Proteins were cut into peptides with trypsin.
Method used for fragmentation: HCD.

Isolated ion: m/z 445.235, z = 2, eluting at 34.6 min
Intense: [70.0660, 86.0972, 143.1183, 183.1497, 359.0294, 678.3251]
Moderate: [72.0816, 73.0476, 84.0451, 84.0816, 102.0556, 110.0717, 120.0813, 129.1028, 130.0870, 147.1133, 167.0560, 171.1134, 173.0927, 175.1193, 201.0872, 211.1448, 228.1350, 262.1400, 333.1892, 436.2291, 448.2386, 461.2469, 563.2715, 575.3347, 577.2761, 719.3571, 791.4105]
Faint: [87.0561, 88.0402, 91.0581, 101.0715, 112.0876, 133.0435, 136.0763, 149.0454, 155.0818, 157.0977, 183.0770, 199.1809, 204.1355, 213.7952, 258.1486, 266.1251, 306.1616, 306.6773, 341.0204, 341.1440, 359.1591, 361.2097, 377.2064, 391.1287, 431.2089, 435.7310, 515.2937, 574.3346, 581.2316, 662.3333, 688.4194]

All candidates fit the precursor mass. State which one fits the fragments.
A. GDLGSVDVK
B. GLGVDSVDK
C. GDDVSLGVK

B, sequence GLGVDSVDK.

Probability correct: 0.99
Fragment annotation:
  72.0816 imm. V
  84.0816 imm. K-NH3
  86.0972 imm. L/I
  88.0402 imm. D
  129.1028 y1-H2O
  130.0870 y1-NH3
  143.1183 a2
  147.1133 y1
  171.1134 b2
  228.1350 b3
  262.1400 y2
  359.1591 internal GVDS
  361.2097 y3
  431.2089 y4-NH3
  436.2291 precursor-H2O^2
  448.2386 y4
  563.2715 y5
  662.3333 y6
  719.3571 y7